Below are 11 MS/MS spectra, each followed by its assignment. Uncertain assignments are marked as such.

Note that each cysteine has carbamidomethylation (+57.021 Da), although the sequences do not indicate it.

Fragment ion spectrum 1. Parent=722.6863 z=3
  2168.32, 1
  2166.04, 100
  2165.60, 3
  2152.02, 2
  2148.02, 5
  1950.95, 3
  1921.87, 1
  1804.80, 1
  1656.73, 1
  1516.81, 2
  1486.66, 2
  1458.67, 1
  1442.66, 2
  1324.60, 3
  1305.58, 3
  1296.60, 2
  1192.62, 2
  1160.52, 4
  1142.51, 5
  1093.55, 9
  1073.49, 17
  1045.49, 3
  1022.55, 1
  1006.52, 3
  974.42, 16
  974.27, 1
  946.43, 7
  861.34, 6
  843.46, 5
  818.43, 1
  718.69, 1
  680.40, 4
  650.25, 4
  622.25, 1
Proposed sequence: SQCHHPNIVSYYTSFVVK
Estimated confidence: 0.90
Calculated monoisotopic mass: 2165.0364 Da
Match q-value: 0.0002
Identified fragments:
  2168.32, 1 = unknown
  2166.04, 100 = prec
  2165.60, 3 = unknown
  2152.02, 2 = unknown
  2148.02, 5 = unknown
  1950.95, 3 = y16
  1921.87, 1 = unknown
  1804.80, 1 = unknown
  1656.73, 1 = b14-18
  1516.81, 2 = y13
  1486.66, 2 = b12
  1458.67, 1 = unknown
  1442.66, 2 = unknown
  1324.60, 3 = unknown
  1305.58, 3 = b11-18
  1296.60, 2 = unknown
  1192.62, 2 = y10
  1160.52, 4 = b10
  1142.51, 5 = b10-18
  1093.55, 9 = y9
  1073.49, 17 = b9
  1045.49, 3 = a9
  1022.55, 1 = unknown
  1006.52, 3 = y8
  974.42, 16 = b8
  974.27, 1 = unknown
  946.43, 7 = a8
  861.34, 6 = b7
  843.46, 5 = y7
  818.43, 1 = y14-18(2+)
  718.69, 1 = unknown
  680.40, 4 = y6
  650.25, 4 = b5
  622.25, 1 = a5

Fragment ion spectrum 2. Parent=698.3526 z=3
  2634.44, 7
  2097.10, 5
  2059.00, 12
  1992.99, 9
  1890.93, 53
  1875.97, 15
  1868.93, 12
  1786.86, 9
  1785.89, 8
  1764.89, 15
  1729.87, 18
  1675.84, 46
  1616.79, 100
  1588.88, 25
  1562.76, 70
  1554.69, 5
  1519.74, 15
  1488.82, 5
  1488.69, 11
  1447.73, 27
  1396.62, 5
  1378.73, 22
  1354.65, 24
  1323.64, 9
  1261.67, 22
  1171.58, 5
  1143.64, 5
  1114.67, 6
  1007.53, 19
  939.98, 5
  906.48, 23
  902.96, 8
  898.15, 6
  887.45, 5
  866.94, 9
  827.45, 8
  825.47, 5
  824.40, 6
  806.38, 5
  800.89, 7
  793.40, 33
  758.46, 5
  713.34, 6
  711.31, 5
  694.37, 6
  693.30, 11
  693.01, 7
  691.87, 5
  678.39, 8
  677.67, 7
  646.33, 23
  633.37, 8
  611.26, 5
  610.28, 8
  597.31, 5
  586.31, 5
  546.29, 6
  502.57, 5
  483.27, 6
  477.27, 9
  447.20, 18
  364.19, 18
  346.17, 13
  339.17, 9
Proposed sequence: YSLLPFW[Oxidation]YTLFYQAHK
Estimated confidence: 0.70
Identified fragments:
  2634.44, 7 = unknown
  2097.10, 5 = unknown
  2059.00, 12 = unknown
  1992.99, 9 = unknown
  1890.93, 53 = unknown
  1875.97, 15 = unknown
  1868.93, 12 = unknown
  1786.86, 9 = unknown
  1785.89, 8 = unknown
  1764.89, 15 = unknown
  1729.87, 18 = y13
  1675.84, 46 = unknown
  1616.79, 100 = y12
  1588.88, 25 = unknown
  1562.76, 70 = unknown
  1554.69, 5 = unknown
  1519.74, 15 = y11
  1488.82, 5 = unknown
  1488.69, 11 = unknown
  1447.73, 27 = b11
  1396.62, 5 = unknown
  1378.73, 22 = unknown
  1354.65, 24 = y10-18
  1323.64, 9 = unknown
  1261.67, 22 = unknown
  1171.58, 5 = unknown
  1143.64, 5 = unknown
  1114.67, 6 = unknown
  1007.53, 19 = y8
  939.98, 5 = unknown
  906.48, 23 = y7
  902.96, 8 = unknown
  898.15, 6 = unknown
  887.45, 5 = unknown
  866.94, 9 = unknown
  827.45, 8 = unknown
  825.47, 5 = unknown
  824.40, 6 = int. PFW[Oxidation]YTL
  806.38, 5 = unknown
  800.89, 7 = unknown
  793.40, 33 = y6
  758.46, 5 = unknown
  713.34, 6 = unknown
  711.31, 5 = int. PFW[Oxidation]YT
  694.37, 6 = unknown
  693.30, 11 = unknown
  693.01, 7 = unknown
  691.87, 5 = unknown
  678.39, 8 = unknown
  677.67, 7 = unknown
  646.33, 23 = y5
  633.37, 8 = unknown
  611.26, 5 = unknown
  610.28, 8 = unknown
  597.31, 5 = unknown
  586.31, 5 = unknown
  546.29, 6 = unknown
  502.57, 5 = unknown
  483.27, 6 = y4
  477.27, 9 = b4
  447.20, 18 = int. PFW[Oxidation]
  364.19, 18 = b3
  346.17, 13 = b3-18
  339.17, 9 = unknown

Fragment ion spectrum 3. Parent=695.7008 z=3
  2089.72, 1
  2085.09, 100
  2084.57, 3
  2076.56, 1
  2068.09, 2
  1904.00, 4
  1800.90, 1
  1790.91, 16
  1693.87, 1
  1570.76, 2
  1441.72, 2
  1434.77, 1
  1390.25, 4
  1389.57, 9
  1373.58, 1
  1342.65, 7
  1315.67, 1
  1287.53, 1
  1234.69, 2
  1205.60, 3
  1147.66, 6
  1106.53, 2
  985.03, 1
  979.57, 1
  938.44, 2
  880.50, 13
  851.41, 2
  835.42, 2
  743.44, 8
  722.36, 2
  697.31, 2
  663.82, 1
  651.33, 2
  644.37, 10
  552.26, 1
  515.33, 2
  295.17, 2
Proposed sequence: no reliable match

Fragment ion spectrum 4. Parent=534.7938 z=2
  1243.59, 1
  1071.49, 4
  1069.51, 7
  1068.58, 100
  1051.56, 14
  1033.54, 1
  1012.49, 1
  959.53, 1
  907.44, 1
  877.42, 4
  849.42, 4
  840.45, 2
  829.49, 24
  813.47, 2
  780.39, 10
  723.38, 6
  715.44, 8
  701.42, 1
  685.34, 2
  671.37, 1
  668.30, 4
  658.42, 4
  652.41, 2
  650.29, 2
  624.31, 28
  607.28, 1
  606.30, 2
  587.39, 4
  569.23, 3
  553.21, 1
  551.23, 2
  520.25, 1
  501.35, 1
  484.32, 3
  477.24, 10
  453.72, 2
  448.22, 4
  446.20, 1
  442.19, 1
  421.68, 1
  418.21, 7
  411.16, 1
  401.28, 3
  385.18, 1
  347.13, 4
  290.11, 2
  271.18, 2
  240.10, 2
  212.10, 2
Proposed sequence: QE[Dehydrated]NGASVILR
Estimated confidence: 0.90
Calculated monoisotopic mass: 1067.5724 Da
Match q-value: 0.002
Identified fragments:
  1243.59, 1 = unknown
  1071.49, 4 = unknown
  1069.51, 7 = unknown
  1068.58, 100 = prec
  1051.56, 14 = unknown
  1033.54, 1 = unknown
  1012.49, 1 = unknown
  959.53, 1 = unknown
  907.44, 1 = unknown
  877.42, 4 = unknown
  849.42, 4 = unknown
  840.45, 2 = unknown
  829.49, 24 = y8
  813.47, 2 = unknown
  780.39, 10 = unknown
  723.38, 6 = unknown
  715.44, 8 = y7
  701.42, 1 = unknown
  685.34, 2 = unknown
  671.37, 1 = unknown
  668.30, 4 = b7
  658.42, 4 = y6
  652.41, 2 = unknown
  650.29, 2 = b7-18
  624.31, 28 = unknown
  607.28, 1 = unknown
  606.30, 2 = unknown
  587.39, 4 = y5
  569.23, 3 = b6
  553.21, 1 = unknown
  551.23, 2 = b6-18
  520.25, 1 = unknown
  501.35, 1 = unknown
  484.32, 3 = unknown
  477.24, 10 = unknown
  453.72, 2 = unknown
  448.22, 4 = unknown
  446.20, 1 = unknown
  442.19, 1 = unknown
  421.68, 1 = unknown
  418.21, 7 = unknown
  411.16, 1 = b4
  401.28, 3 = y3
  385.18, 1 = unknown
  347.13, 4 = unknown
  290.11, 2 = unknown
  271.18, 2 = y2-17
  240.10, 2 = b2
  212.10, 2 = a2

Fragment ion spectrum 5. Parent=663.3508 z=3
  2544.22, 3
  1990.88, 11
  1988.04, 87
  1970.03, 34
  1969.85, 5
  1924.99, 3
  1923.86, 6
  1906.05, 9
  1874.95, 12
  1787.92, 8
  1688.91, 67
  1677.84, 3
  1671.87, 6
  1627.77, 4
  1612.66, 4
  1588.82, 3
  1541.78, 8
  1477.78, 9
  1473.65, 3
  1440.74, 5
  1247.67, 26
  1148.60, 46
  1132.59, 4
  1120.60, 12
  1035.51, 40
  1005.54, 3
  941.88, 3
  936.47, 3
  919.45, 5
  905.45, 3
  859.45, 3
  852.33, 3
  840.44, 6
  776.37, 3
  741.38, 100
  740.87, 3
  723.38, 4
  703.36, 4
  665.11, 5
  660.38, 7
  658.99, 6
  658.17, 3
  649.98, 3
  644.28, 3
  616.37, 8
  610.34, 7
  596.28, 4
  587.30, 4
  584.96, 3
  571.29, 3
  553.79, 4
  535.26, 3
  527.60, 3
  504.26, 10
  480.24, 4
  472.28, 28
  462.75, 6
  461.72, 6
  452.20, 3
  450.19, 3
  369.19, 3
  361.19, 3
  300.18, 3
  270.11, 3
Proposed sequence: LSVFHHWQIVPGDPLDK
Estimated confidence: 0.99
Calculated monoisotopic mass: 1987.0316 Da
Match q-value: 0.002
Identified fragments:
  2544.22, 3 = unknown
  1990.88, 11 = unknown
  1988.04, 87 = prec
  1970.03, 34 = unknown
  1969.85, 5 = unknown
  1924.99, 3 = unknown
  1923.86, 6 = unknown
  1906.05, 9 = unknown
  1874.95, 12 = y16
  1787.92, 8 = y15
  1688.91, 67 = unknown
  1677.84, 3 = unknown
  1671.87, 6 = unknown
  1627.77, 4 = unknown
  1612.66, 4 = unknown
  1588.82, 3 = unknown
  1541.78, 8 = y13
  1477.78, 9 = unknown
  1473.65, 3 = unknown
  1440.74, 5 = unknown
  1247.67, 26 = b10
  1148.60, 46 = b9
  1132.59, 4 = unknown
  1120.60, 12 = a9
  1035.51, 40 = b8
  1005.54, 3 = unknown
  941.88, 3 = unknown
  936.47, 3 = unknown
  919.45, 5 = unknown
  905.45, 3 = unknown
  859.45, 3 = unknown
  852.33, 3 = unknown
  840.44, 6 = y8
  776.37, 3 = unknown
  741.38, 100 = y7
  740.87, 3 = unknown
  723.38, 4 = unknown
  703.36, 4 = b6-18
  665.11, 5 = unknown
  660.38, 7 = unknown
  658.99, 6 = unknown
  658.17, 3 = unknown
  649.98, 3 = unknown
  644.28, 3 = unknown
  616.37, 8 = unknown
  610.34, 7 = unknown
  596.28, 4 = unknown
  587.30, 4 = y5
  584.96, 3 = unknown
  571.29, 3 = unknown
  553.79, 4 = unknown
  535.26, 3 = unknown
  527.60, 3 = unknown
  504.26, 10 = unknown
  480.24, 4 = int. PGDPL
  472.28, 28 = y4
  462.75, 6 = unknown
  461.72, 6 = unknown
  452.20, 3 = int. HWQ
  450.19, 3 = unknown
  369.19, 3 = unknown
  361.19, 3 = b6(2+)
  300.18, 3 = unknown
  270.11, 3 = int. PGD

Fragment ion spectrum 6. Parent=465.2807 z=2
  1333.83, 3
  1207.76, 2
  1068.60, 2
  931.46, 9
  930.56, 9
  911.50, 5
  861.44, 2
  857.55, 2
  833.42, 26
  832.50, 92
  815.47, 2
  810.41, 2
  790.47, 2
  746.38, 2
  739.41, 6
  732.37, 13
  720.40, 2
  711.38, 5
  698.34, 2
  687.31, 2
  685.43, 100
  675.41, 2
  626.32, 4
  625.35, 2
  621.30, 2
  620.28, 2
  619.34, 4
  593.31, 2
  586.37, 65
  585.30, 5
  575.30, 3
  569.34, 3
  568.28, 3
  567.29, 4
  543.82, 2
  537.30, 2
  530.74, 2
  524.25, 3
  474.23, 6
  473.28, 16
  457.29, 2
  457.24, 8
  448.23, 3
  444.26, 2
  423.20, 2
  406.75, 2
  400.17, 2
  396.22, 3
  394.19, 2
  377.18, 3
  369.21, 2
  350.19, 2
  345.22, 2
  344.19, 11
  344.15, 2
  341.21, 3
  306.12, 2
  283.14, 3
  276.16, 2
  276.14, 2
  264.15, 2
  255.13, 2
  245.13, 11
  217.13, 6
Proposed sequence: PFVIQLGR
Estimated confidence: 0.99
Calculated monoisotopic mass: 928.5494 Da
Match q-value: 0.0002
Identified fragments:
  1333.83, 3 = unknown
  1207.76, 2 = unknown
  1068.60, 2 = unknown
  931.46, 9 = unknown
  930.56, 9 = unknown
  911.50, 5 = unknown
  861.44, 2 = unknown
  857.55, 2 = unknown
  833.42, 26 = unknown
  832.50, 92 = y7
  815.47, 2 = y7-17
  810.41, 2 = unknown
  790.47, 2 = unknown
  746.38, 2 = unknown
  739.41, 6 = unknown
  732.37, 13 = unknown
  720.40, 2 = unknown
  711.38, 5 = unknown
  698.34, 2 = unknown
  687.31, 2 = unknown
  685.43, 100 = y6
  675.41, 2 = unknown
  626.32, 4 = unknown
  625.35, 2 = unknown
  621.30, 2 = unknown
  620.28, 2 = unknown
  619.34, 4 = unknown
  593.31, 2 = unknown
  586.37, 65 = y5
  585.30, 5 = unknown
  575.30, 3 = unknown
  569.34, 3 = y5-17
  568.28, 3 = unknown
  567.29, 4 = unknown
  543.82, 2 = unknown
  537.30, 2 = unknown
  530.74, 2 = unknown
  524.25, 3 = unknown
  474.23, 6 = unknown
  473.28, 16 = y4
  457.29, 2 = b4
  457.24, 8 = unknown
  448.23, 3 = unknown
  444.26, 2 = unknown
  423.20, 2 = unknown
  406.75, 2 = unknown
  400.17, 2 = unknown
  396.22, 3 = unknown
  394.19, 2 = unknown
  377.18, 3 = unknown
  369.21, 2 = unknown
  350.19, 2 = unknown
  345.22, 2 = y3
  344.19, 11 = b3
  344.15, 2 = unknown
  341.21, 3 = int. VIQ
  306.12, 2 = unknown
  283.14, 3 = unknown
  276.16, 2 = unknown
  276.14, 2 = unknown
  264.15, 2 = unknown
  255.13, 2 = unknown
  245.13, 11 = b2
  217.13, 6 = a2

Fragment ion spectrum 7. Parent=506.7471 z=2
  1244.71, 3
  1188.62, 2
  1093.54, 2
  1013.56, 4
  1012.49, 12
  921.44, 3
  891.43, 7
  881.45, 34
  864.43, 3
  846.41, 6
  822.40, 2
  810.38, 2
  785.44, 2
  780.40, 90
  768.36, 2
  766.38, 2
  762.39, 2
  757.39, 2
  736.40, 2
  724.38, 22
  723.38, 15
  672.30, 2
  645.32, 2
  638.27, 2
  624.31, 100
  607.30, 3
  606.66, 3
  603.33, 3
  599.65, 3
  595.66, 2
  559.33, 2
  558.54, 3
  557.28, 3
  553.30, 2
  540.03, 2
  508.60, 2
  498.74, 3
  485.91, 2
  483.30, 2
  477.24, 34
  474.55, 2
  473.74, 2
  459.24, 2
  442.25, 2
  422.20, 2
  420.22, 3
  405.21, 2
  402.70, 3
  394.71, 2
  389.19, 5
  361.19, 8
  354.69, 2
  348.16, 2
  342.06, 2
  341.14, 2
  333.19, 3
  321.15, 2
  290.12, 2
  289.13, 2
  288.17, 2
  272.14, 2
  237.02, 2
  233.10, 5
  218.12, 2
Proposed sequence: not identified

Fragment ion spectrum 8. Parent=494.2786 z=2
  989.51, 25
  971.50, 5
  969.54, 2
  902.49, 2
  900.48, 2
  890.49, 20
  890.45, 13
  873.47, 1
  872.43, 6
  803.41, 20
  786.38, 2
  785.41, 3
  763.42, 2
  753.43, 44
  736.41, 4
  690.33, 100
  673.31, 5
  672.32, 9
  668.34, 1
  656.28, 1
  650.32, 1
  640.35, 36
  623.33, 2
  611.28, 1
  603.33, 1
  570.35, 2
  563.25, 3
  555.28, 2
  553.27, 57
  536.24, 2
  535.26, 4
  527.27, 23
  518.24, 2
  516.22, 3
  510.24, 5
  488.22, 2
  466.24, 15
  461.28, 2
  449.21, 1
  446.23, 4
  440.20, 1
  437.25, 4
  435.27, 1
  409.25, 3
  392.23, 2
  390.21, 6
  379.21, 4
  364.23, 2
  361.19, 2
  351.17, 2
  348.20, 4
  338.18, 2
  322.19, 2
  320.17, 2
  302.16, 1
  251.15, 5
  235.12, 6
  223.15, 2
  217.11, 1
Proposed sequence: PHLLHASGR
Estimated confidence: 0.99
Calculated monoisotopic mass: 986.5410 Da
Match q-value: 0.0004
Identified fragments:
  989.51, 25 = unknown
  971.50, 5 = unknown
  969.54, 2 = unknown
  902.49, 2 = unknown
  900.48, 2 = unknown
  890.49, 20 = y8
  890.45, 13 = unknown
  873.47, 1 = y8-17
  872.43, 6 = unknown
  803.41, 20 = unknown
  786.38, 2 = unknown
  785.41, 3 = unknown
  763.42, 2 = unknown
  753.43, 44 = y7
  736.41, 4 = y7-17
  690.33, 100 = unknown
  673.31, 5 = unknown
  672.32, 9 = unknown
  668.34, 1 = unknown
  656.28, 1 = unknown
  650.32, 1 = unknown
  640.35, 36 = y6
  623.33, 2 = y6-17
  611.28, 1 = unknown
  603.33, 1 = unknown
  570.35, 2 = unknown
  563.25, 3 = unknown
  555.28, 2 = unknown
  553.27, 57 = unknown
  536.24, 2 = unknown
  535.26, 4 = unknown
  527.27, 23 = y5
  518.24, 2 = unknown
  516.22, 3 = unknown
  510.24, 5 = y5-17
  488.22, 2 = unknown
  466.24, 15 = unknown
  461.28, 2 = b4
  449.21, 1 = unknown
  446.23, 4 = unknown
  440.20, 1 = unknown
  437.25, 4 = unknown
  435.27, 1 = int. LLHA
  409.25, 3 = unknown
  392.23, 2 = unknown
  390.21, 6 = y4
  379.21, 4 = unknown
  364.23, 2 = int. HLL
  361.19, 2 = unknown
  351.17, 2 = unknown
  348.20, 4 = b3
  338.18, 2 = unknown
  322.19, 2 = unknown
  320.17, 2 = unknown
  302.16, 1 = unknown
  251.15, 5 = unknown
  235.12, 6 = b2
  223.15, 2 = unknown
  217.11, 1 = b2-18

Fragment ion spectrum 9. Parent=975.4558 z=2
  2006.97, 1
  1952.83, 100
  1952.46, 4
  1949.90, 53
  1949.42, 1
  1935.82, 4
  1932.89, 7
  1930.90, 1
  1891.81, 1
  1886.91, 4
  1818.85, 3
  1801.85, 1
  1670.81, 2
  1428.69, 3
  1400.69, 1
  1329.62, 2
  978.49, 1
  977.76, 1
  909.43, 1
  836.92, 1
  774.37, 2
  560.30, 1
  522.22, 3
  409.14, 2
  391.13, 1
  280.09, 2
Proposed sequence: SSLLGFHTHADYVLEM[Oxidation]N
Estimated confidence: 0.90
Calculated monoisotopic mass: 1948.8989 Da
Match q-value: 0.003
Identified fragments:
  2006.97, 1 = unknown
  1952.83, 100 = unknown
  1952.46, 4 = unknown
  1949.90, 53 = prec
  1949.42, 1 = unknown
  1935.82, 4 = unknown
  1932.89, 7 = unknown
  1930.90, 1 = unknown
  1891.81, 1 = unknown
  1886.91, 4 = unknown
  1818.85, 3 = unknown
  1801.85, 1 = unknown
  1670.81, 2 = b15
  1428.69, 3 = b13
  1400.69, 1 = a13
  1329.62, 2 = b12
  978.49, 1 = unknown
  977.76, 1 = unknown
  909.43, 1 = b16(2+)
  836.92, 1 = unknown
  774.37, 2 = unknown
  560.30, 1 = unknown
  522.22, 3 = y4
  409.14, 2 = y3
  391.13, 1 = y3-18
  280.09, 2 = y2

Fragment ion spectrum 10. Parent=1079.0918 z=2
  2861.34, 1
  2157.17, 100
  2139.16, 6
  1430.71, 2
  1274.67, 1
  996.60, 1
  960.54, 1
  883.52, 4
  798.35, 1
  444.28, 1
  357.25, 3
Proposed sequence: HTTASNWLHLIPQTLSPLK
Estimated confidence: 0.90
Calculated monoisotopic mass: 2156.1742 Da
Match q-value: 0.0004
Identified fragments:
  2861.34, 1 = unknown
  2157.17, 100 = prec
  2139.16, 6 = unknown
  1430.71, 2 = unknown
  1274.67, 1 = b11
  996.60, 1 = y9
  960.54, 1 = unknown
  883.52, 4 = y8
  798.35, 1 = b7
  444.28, 1 = y4
  357.25, 3 = y3

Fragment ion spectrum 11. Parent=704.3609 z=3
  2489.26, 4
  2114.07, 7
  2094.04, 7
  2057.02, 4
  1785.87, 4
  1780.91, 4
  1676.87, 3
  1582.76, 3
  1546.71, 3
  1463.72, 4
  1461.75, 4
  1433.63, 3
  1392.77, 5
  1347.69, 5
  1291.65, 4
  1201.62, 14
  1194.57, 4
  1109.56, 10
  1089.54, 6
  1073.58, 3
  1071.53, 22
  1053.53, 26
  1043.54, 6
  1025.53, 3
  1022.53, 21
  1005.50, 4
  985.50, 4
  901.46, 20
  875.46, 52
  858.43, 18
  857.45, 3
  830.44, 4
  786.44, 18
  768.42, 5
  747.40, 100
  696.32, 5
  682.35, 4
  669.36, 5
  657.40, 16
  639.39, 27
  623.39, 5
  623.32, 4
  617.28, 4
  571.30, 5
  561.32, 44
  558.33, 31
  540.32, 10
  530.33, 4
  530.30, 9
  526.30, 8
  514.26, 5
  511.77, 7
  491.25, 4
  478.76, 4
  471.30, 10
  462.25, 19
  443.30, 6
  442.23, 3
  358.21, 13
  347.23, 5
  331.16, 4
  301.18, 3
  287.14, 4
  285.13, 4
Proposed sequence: PIFLSVEDTSFQWVDSLK
Estimated confidence: 0.99
Calculated monoisotopic mass: 2110.0623 Da
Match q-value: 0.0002
Identified fragments:
  2489.26, 4 = unknown
  2114.07, 7 = unknown
  2094.04, 7 = unknown
  2057.02, 4 = unknown
  1785.87, 4 = unknown
  1780.91, 4 = unknown
  1676.87, 3 = unknown
  1582.76, 3 = unknown
  1546.71, 3 = unknown
  1463.72, 4 = unknown
  1461.75, 4 = unknown
  1433.63, 3 = unknown
  1392.77, 5 = unknown
  1347.69, 5 = unknown
  1291.65, 4 = unknown
  1201.62, 14 = unknown
  1194.57, 4 = unknown
  1109.56, 10 = y9
  1089.54, 6 = b10
  1073.58, 3 = unknown
  1071.53, 22 = b10-18
  1053.53, 26 = unknown
  1043.54, 6 = unknown
  1025.53, 3 = unknown
  1022.53, 21 = y8
  1005.50, 4 = y8-17
  985.50, 4 = unknown
  901.46, 20 = b8
  875.46, 52 = y7
  858.43, 18 = y7-17
  857.45, 3 = y7-18
  830.44, 4 = unknown
  786.44, 18 = b7
  768.42, 5 = b7-18
  747.40, 100 = y6
  696.32, 5 = unknown
  682.35, 4 = unknown
  669.36, 5 = unknown
  657.40, 16 = b6
  639.39, 27 = b6-18
  623.39, 5 = unknown
  623.32, 4 = unknown
  617.28, 4 = unknown
  571.30, 5 = unknown
  561.32, 44 = y5
  558.33, 31 = b5
  540.32, 10 = b5-18
  530.33, 4 = a5
  530.30, 9 = unknown
  526.30, 8 = unknown
  514.26, 5 = unknown
  511.77, 7 = y8(2+)
  491.25, 4 = unknown
  478.76, 4 = unknown
  471.30, 10 = b4
  462.25, 19 = y4
  443.30, 6 = a4
  442.23, 3 = unknown
  358.21, 13 = b3
  347.23, 5 = y3
  331.16, 4 = unknown
  301.18, 3 = unknown
  287.14, 4 = unknown
  285.13, 4 = unknown

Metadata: The sample under study is from Mus musculus. The proteins had been digested by trypsin. Instrument of acquisition: timsTOF Pro. Charge deconvolution was applied to those fragments whose charge was readable.